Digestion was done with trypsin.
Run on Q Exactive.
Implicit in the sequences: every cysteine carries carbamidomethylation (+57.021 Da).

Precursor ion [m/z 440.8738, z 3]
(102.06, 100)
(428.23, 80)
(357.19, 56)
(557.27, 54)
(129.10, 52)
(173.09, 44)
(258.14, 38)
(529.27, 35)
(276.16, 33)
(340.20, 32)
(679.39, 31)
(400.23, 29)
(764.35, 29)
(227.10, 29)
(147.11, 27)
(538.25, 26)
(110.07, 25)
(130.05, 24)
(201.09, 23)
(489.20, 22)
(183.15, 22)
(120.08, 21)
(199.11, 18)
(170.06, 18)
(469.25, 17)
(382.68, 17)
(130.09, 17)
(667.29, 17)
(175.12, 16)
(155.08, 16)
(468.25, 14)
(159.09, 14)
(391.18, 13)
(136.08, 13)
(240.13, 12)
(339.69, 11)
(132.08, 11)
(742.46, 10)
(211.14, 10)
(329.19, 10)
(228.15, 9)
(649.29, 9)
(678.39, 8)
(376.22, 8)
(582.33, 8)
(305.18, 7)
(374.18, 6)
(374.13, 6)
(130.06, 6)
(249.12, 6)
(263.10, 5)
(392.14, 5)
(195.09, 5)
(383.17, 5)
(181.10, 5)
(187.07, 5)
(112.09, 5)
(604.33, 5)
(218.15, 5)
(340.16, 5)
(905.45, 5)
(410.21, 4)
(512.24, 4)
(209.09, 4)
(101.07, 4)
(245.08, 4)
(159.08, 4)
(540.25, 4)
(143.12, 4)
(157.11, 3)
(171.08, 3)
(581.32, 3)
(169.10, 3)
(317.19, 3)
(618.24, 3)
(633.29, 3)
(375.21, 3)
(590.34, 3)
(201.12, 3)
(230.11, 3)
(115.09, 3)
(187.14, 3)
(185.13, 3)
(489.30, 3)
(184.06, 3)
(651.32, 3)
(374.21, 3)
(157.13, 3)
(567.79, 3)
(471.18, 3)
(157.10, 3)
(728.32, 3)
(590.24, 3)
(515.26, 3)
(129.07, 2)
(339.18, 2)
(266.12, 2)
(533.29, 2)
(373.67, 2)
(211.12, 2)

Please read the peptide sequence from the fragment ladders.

The precursor ion (m/z 440.8738, charge 3+) has a neutral mass of 1319.600 Da.

The y series goes from the C-terminus, and its starting value is water plus a proton (19.018):
y1 147.11: +128.09 = K
y2 276.16: +129.05 = E
y3 391.18: +115.02 = D
y4 538.25: +147.07 = F
y5 667.29: +129.04 = E
y6 764.35: +97.06 = P
The gap from the last y ion to the whole peptide (MH+) is 556.26, which corresponds to a gap, left open

b series | from N-terminus | start H+ (1.007):
b2 228.15: +227.14 = a gap (could be A + R, or L/I + N, or Q + V, in either order)
b3 357.19: +129.04 = E
b4 428.23: +71.04 = A
b5 557.27: +129.04 = E

Together the steps give {227.14}EAEPEFDEK, with each open stretch written as its mass.

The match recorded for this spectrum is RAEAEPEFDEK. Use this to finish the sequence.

227.14 = RA (calculated 227.138)
Total: 1319.599 Da calculated, 1319.600 Da from the precursor.

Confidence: near certain
Peak identities:
* 147.11 = y1+
* 276.16 = y2+
* 391.18 = y3+
* 538.25 = y4+
* 667.29 = y5+
* 764.35 = y6+
* 382.68 = y6++
* 228.15 = b2+
* 357.19 = b3+
* 428.23 = b4+
* 557.27 = b5+
* 129.10 = y1-H2O+
* 130.09 = y1-NH3+
* 258.14 = y2-H2O+
* 649.29 = y5-H2O+
* 373.67 = y6-H2O++
* 211.12 = b2-NH3+
* 339.18 = b3-H2O+
* 340.16 = b3-NH3+
* 410.21 = b4-H2O+
* 329.19 = a3+
* 400.23 = a4+
* 529.27 = a5+
* 489.20 = int. PEFD
* 618.24 = int. PEFDE
* 102.06 = imm(E)
* 112.09 = imm(R-NH3)
* 120.08 = imm(F)